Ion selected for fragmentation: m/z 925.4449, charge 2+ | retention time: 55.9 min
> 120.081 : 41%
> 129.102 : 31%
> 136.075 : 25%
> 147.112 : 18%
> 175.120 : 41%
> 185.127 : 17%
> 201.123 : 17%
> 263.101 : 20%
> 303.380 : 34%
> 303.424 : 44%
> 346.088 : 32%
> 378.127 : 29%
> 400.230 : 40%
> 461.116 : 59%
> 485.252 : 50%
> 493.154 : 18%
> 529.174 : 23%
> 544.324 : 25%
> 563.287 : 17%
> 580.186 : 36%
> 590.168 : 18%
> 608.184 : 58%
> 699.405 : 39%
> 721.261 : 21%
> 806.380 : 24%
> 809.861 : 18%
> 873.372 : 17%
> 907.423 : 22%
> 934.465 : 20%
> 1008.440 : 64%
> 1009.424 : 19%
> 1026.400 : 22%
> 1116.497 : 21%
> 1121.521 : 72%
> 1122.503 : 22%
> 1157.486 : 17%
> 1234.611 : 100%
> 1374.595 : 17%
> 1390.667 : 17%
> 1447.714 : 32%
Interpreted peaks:
* 175.120 = y1 +R
* 400.230 = y3 +PQ
* 563.287 = y4 +Y
* 806.380 = y6 +NE
* 1008.440 = y8 +SD
* 1121.521 = y9 +I
* 1234.611 = y10 +I
* 1447.714 = y13 +GGV
* 136.075 = imm Y
Interpretation: SDSLGGVIISDNEYPQR
Conf.: good
Mods: none; Formula: C78H124N22O30; Explained intensity: 33%; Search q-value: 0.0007; Measured neutral mass: 1848.875 Da; Residues the ladder does not order: S1-L4, G5-V7, S10-D11, N12-E13, P15-Q16

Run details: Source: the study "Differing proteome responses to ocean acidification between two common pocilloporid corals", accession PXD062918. Species: Stylophora pistillata. Sample conditions: material: whole body tissue; treatment: seawater pCO2 ~480 ppm (control); time: 62 days; medium: seawater at 28 C; method: Q Exactive HF, label-free. Protein digestion was performed with trypsin. The experiment used HCD for fragmentation.